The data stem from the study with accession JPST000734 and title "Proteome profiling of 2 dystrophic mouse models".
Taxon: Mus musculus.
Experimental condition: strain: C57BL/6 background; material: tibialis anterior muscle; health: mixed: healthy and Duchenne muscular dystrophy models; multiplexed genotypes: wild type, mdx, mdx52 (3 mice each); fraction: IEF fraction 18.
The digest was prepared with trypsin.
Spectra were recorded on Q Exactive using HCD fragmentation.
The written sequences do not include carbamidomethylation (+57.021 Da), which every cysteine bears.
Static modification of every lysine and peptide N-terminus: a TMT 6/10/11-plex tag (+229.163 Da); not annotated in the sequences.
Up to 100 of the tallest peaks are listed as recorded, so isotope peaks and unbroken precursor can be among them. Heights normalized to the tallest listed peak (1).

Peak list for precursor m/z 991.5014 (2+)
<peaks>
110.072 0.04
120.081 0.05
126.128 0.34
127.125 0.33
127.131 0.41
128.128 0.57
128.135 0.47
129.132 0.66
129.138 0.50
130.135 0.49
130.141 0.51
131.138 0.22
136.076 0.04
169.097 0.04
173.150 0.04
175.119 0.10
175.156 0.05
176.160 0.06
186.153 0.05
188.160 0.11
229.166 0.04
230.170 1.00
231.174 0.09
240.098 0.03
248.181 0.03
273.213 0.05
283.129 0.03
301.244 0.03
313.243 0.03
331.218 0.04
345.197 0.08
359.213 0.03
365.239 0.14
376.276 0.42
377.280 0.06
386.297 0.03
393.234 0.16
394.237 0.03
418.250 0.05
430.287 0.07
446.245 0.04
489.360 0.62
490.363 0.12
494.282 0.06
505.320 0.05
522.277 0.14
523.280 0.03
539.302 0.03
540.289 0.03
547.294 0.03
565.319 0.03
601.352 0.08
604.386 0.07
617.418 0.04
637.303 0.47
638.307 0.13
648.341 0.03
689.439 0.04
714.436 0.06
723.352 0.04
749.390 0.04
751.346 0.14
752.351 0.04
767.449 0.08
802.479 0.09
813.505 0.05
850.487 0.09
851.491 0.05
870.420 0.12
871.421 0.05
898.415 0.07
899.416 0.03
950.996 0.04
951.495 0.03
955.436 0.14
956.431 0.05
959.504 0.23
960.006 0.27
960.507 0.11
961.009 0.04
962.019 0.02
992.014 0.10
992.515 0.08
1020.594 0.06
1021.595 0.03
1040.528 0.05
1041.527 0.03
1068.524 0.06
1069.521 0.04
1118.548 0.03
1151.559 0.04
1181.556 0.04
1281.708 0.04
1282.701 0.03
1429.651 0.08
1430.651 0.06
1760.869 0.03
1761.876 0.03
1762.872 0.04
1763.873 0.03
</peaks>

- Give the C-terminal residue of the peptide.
  It is lysine (K).

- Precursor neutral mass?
  By the relation M = (m/z − 1.00728) × 2, M is 1980.988 Da.

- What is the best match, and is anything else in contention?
  YEDNFGLM(ox)YDLK [0.99]

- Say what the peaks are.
  m/z 376.276: y1
m/z 489.360: y2
m/z 604.386: y3
m/z 767.449: y4
m/z 393.234: b1
m/z 522.277: b2
m/z 637.303: b3
m/z 751.346: b4
m/z 898.415: b5
m/z 955.436: b6
m/z 1068.524: b7
m/z 850.487: y5-CH4SO
m/z 1020.594: y7-CH4SO
m/z 1281.708: y9-CH4SO
m/z 1151.559: b8-CH4SO
m/z 1429.651: b10-CH4SO
m/z 365.239: a1
m/z 494.282: a2
m/z 723.352: a4
m/z 870.420: a5
m/z 1040.528: a7
m/z 959.504: precursor-CH4SO++
m/z 120.081: F immonium
m/z 136.076: Y immonium
m/z 230.170: intact tag
m/z 126.128: reporter ion
m/z 127.125: reporter ion
m/z 127.131: reporter ion
m/z 128.128: reporter ion
m/z 128.135: reporter ion
m/z 129.132: reporter ion
m/z 129.138: reporter ion
m/z 130.135: reporter ion
m/z 130.141: reporter ion
m/z 131.138: reporter ion
m/z 231.174: intact tag M+1
m/z 377.280: y1 M+1
m/z 394.237: b1 M+1
m/z 490.363: y2 M+1
m/z 523.280: b2 M+1
m/z 638.307: b3 M+1
m/z 752.351: b4 M+1
m/z 851.491: y5-CH4SO M+1
m/z 871.421: a5 M+1
m/z 899.416: b5 M+1
m/z 960.006: precursor-CH4SO++ M+1
m/z 960.507: precursor-CH4SO++ M+2
m/z 961.009: precursor-CH4SO++ M+3
m/z 1021.595: y7-CH4SO M+1
m/z 1041.527: a7 M+1
m/z 1069.521: b7 M+1
m/z 1282.701: y9-CH4SO M+1
m/z 1430.651: b10-CH4SO M+1

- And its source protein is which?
  Histidine--tRNA ligase, mitochondrial (Hars2, Q99KK9), residues 107 to 118.